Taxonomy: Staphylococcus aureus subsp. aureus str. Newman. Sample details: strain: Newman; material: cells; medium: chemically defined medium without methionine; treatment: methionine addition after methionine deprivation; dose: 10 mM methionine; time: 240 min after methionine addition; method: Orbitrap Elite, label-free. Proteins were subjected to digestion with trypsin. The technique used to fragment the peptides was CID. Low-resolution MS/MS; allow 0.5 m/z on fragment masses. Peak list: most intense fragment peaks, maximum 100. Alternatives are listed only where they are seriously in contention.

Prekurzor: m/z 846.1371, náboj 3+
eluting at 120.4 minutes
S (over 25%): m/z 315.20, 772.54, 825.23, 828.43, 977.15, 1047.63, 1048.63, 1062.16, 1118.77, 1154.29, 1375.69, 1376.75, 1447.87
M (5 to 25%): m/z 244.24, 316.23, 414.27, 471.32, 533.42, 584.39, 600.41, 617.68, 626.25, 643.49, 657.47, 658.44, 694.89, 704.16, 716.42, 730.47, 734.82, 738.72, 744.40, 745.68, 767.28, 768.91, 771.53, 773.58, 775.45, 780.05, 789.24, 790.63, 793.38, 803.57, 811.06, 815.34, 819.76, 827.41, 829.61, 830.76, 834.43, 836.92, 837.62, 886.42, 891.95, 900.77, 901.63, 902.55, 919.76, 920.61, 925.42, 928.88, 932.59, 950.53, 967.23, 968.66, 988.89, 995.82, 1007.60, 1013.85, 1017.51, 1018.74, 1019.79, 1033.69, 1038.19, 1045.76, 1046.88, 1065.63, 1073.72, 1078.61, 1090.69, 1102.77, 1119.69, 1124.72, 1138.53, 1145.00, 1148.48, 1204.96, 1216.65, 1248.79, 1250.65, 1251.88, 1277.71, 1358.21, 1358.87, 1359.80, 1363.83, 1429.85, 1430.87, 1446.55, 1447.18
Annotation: 1065.63 [y10], 533.42 [y10 2+], 928.88 [y18 2+], 977.15 [y19 2+], 1033.69 [y20 2+], 1062.16 [y21 2+], 1118.77 [y22 2+], 1154.29 [y23 2+], 1204.96 [y24 2+], 803.57 [y24 3+], 414.27 [b4], 471.32 [b5], 584.39 [b6], 950.53 [b10], 932.59 [b10-H2O], 968.66 [y9 or y19-NH3 2+]
Possible peptides:
1. (+57.02)-ATAIGIPVVAHLGLTPQSVGVMGYK: 90%
Modified residues: carbamidomethylation on the N-terminus
Chemical formula: C115H190N30O32S
Monoisotopic mass: 2535.3883 Da
Mass error: +0.5 ppm
Source protein: 3-methyl-2-oxobutanoate hydroxymethyltransferase (panB, A6QK86)
Position in protein: 125-149
Taxon: Staphylococcus aureus